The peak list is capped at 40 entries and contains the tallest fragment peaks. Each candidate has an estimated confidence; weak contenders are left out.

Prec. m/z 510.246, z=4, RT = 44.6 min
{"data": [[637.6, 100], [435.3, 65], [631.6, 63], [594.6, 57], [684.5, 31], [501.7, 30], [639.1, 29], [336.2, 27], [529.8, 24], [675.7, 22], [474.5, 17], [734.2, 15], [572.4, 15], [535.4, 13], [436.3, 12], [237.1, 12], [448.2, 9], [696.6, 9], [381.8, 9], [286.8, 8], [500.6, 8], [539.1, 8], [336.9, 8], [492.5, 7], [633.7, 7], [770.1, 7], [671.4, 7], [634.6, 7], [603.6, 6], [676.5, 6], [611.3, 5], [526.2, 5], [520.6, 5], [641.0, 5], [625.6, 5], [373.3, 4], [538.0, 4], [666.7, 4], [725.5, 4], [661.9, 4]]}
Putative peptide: KEGGKFDAEEFEVHPYR (secure, 99%)
Modified residues: none
Elemental formula: C92H132N24O29
Calculated mass: 2036.9592 Da
Share of listed intensity explained: 65%
Bond coverage: 11 of 16
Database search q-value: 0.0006
Protein match: Saccharopine dehydrogenase (NAD(+), L-glutamate-forming) (A0A8W8LL21)
Location: 320-336
Taxon: Magallana gigas
Residues whose order the peaks leave open: G3-K5, F11-E12, P15-R17
Interpreted peaks:
m/z 637.6: y16 3+
m/z 435.3: y3
m/z 594.6: y15 3+
m/z 684.5: b12 2+
m/z 639.1: y10 2+
m/z 336.2: y5 2+
m/z 474.5: y7 2+
m/z 734.2: b13 2+
m/z 572.4: y4
m/z 535.4: b14 3+
m/z 436.3: y3 isotope
m/z 696.6: y11 2+
m/z 381.8: b7 2+
m/z 286.8: y4 2+
m/z 500.6: b5
m/z 539.1: y8 2+
m/z 770.1: y12 2+
m/z 671.4: y5
m/z 603.6: y9 2+

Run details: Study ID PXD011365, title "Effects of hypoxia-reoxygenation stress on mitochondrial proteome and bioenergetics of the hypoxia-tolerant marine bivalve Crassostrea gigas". organism=Magallana gigas. Sample conditions: material: gill mitochondria. Protein cleavage by trypsin. The fragments were produced by CID. Fragment tolerance: 0.5 m/z.